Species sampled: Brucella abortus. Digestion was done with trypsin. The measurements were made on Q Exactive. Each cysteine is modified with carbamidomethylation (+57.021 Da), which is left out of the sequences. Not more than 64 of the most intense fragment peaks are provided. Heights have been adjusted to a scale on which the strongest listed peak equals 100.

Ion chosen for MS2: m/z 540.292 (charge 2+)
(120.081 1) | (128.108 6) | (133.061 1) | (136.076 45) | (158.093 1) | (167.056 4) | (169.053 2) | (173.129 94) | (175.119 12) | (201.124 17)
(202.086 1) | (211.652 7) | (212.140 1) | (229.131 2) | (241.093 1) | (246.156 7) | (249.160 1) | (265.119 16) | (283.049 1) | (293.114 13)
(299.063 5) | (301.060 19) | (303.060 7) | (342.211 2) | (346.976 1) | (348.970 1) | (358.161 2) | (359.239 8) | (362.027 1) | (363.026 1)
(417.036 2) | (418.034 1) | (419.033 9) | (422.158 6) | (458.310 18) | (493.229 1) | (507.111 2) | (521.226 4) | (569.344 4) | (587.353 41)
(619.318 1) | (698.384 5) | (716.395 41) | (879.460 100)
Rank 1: SIYEEVIAR - 99%
Intensity explained: 85%
Bonds covered: 7 of 8
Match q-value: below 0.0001
Species: Brucella abortus
Order not fixed by the main ion series: S1-I2
Peak assignments: 136.076 = imm. Y | 158.093 = y1-NH3 | 173.129 = a2 | 175.119 = y1 | 201.124 = b2 | 229.131 = y2-NH3 | 246.156 = y2 | 265.119 = int(YE-CO) | 293.114 = int(YE) | 342.211 = y3-NH3 | 358.161 = int(EEV) | 359.239 = y3 | 422.158 = int(YEE) | 458.310 = y4 | 493.229 = b4 | 521.226 = int(YEEV) | 569.344 = y5-H2O | 587.353 = y5 | 698.384 = y6-H2O | 716.395 = y6 | 879.460 = y7